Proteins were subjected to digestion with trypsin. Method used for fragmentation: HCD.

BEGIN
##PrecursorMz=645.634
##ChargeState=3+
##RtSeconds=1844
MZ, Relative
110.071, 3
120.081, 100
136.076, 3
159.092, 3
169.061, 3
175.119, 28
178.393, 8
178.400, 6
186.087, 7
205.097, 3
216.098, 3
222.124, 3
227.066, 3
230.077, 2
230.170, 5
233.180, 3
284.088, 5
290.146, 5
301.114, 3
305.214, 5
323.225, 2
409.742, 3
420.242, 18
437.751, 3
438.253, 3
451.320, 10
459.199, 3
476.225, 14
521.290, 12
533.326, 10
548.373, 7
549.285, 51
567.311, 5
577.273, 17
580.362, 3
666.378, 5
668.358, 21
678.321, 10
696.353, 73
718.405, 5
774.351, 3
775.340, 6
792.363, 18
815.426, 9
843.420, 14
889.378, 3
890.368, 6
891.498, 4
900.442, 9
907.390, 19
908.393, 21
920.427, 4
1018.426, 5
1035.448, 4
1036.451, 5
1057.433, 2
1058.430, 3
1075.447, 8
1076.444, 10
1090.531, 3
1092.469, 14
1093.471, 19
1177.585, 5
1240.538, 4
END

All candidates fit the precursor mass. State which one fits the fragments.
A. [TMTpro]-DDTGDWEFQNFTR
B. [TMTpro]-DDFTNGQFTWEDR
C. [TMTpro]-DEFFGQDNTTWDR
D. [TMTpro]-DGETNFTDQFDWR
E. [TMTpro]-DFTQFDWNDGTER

Answer: C
Ion matches (b and y): 2 for A, 3 for B, 14 for C, 3 for D and 4 for E.

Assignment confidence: confident
Matched peaks:
175.119 y1
290.146 y2
476.225 y3
577.273 y4
678.321 y5
792.363 y6
907.390 y7
1035.448 y8
1092.469 y9
420.242 b1
549.285 b2
696.353 b3
843.420 b4
900.442 b5
459.199 y3-NH3
774.351 y6-H2O
775.340 y6-NH3
889.378 y7-H2O
890.368 y7-NH3
1018.426 y8-NH3
1075.447 y9-NH3
1240.538 b8-NH3
521.290 a2
668.358 a3
815.426 a4
186.087 internal GQ
205.097 internal FG
216.098 internal NT
230.077 internal DN
301.114 internal GQD
120.081 F immonium
159.092 W immonium
305.214 cleaved tag
908.393 y7 iso1
1036.451 y8 iso1
1076.444 y9-NH3 iso1